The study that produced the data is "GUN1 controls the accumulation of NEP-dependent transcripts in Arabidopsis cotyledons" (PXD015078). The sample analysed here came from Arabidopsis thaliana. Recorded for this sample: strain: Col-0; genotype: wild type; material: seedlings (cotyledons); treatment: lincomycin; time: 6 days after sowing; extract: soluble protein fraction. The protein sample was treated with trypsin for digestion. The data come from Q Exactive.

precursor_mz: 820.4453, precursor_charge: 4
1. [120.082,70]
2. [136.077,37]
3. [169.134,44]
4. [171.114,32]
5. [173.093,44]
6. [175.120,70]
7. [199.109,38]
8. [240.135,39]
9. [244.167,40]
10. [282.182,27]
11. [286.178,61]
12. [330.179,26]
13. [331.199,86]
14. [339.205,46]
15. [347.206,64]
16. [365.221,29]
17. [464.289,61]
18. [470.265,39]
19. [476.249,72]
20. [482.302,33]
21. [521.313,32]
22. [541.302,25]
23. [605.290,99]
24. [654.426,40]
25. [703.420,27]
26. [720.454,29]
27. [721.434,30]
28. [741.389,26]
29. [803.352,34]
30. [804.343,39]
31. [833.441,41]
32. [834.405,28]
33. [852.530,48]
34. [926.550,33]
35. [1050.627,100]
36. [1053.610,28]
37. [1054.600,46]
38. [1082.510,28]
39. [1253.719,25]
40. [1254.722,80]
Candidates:
- LVGFHGKEDAAIDALGAYFGPVPTPTPLIPSK: 0.60
Neutral mass: 3277.752 Da
Peak labels: 120.082 = immonium F, 136.077 = immonium Y, 331.199 = y(3), 654.426 = y(6), 833.441 = b(17)++, 852.530 = y(8), 1050.627 = y(10)